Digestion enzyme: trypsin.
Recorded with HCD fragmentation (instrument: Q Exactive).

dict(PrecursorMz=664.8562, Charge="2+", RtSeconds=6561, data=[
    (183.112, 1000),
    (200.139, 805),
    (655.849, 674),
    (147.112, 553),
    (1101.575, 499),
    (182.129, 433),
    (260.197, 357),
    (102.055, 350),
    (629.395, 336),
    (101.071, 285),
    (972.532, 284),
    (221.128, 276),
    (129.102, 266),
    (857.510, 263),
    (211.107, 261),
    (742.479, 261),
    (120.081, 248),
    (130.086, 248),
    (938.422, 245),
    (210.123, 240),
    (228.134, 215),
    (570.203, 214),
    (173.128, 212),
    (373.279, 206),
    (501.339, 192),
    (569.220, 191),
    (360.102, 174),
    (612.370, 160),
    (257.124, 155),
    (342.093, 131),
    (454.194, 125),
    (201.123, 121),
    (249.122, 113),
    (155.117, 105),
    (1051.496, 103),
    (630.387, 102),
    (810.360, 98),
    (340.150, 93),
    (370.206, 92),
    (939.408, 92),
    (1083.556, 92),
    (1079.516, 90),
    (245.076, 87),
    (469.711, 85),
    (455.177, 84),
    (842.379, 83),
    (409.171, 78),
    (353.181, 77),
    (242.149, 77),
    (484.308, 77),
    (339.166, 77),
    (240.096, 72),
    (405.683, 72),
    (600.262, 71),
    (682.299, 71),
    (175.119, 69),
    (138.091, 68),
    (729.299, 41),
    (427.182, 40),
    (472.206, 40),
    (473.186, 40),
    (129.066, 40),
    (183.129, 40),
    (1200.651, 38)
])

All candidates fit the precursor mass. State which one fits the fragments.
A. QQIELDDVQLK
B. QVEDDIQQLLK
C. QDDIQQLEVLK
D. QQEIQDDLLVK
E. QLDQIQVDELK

It is B, QVEDDIQQLLK.

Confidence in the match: 0.99
Annotation:
m/z 200.139: a2
m/z 655.849: parent-H2O 2+
m/z 147.112: y1
m/z 1101.575: y9
m/z 260.197: y2
m/z 102.055: imm(E)
m/z 629.395: y5
m/z 101.071: a1
m/z 972.532: y8
m/z 129.102: y1-H2O
m/z 857.510: y7
m/z 211.107: b2-NH3
m/z 742.479: y6
m/z 130.086: y1-NH3
m/z 938.422: b8-H2O
m/z 210.123: b2-H2O
m/z 228.134: b2
m/z 570.203: b5-NH3
m/z 373.279: y3
m/z 501.339: y4
m/z 569.220: b5-H2O
m/z 360.102: internal-EDD
m/z 612.370: y5-NH3
m/z 257.124: internal-QQ
m/z 342.093: internal-EDD-H2O
m/z 454.194: b4-H2O
m/z 1051.496: b9-H2O
m/z 810.360: b7-H2O
m/z 340.150: b3-NH3
m/z 370.206: internal-IQQ
m/z 939.408: b8-NH3
m/z 1083.556: y9-H2O
m/z 245.076: internal-ED
m/z 455.177: b4-NH3
m/z 242.149: internal-IQ
m/z 484.308: y4-NH3
m/z 339.166: b3-H2O
m/z 682.299: b6-H2O
m/z 472.206: b4
m/z 473.186: internal-EDDI
m/z 1200.651: y10